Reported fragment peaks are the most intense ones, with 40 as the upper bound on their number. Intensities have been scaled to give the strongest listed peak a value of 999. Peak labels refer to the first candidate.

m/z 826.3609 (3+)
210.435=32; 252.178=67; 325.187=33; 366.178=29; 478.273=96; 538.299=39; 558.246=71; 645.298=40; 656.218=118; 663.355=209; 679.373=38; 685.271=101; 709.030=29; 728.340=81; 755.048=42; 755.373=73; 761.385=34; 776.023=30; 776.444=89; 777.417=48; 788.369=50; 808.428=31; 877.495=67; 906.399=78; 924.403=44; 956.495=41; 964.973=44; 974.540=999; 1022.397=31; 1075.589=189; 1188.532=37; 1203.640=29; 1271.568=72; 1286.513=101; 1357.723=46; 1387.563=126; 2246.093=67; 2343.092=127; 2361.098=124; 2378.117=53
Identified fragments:
252.178	y2
478.273	y4
663.355	y6
776.444	y7
877.495	y8
974.540	y9
1075.589	y10
538.299	y10²⁺
1203.640	y11
1357.723	y13
679.373	y13²⁺
964.973	y18-H3PO4²⁺
1022.397	b9-H3PO4
Best candidate: SS[+79.9663]PVNNHHS[+79.9663]PGQTPTLGQPEAR[+6.0201]
Certainty: 60%
Also possible: S[+79.9663]SPVNNHHS[+79.9663]PGQTPTLGQPEAR[+6.0201] (25%)
Positional isomers that this scan does not fully resolve.
Precursor neutral mass: 2476.061 Da

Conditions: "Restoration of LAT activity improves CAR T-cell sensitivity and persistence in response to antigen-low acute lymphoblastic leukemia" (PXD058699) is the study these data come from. Sample: Homo sapiens. The study asks why CD22BBz CAR T-cells respond poorly to antigen-low leukemia, using SILAC phosphoproteomics. CD22BBz CAR Jurkat cells were co-incubated for 15 minutes with NALM6 cells expressing wild-type or low CD22. Heavy and light CAR-Jurkat cells were mixed per replicate, with label-flip in two of four replicates. Proteins were cut into peptides with trypsin. Mass spectrometer: Q Exactive HF-X. The software merged each recognised isotope cluster into one peak at charge 1.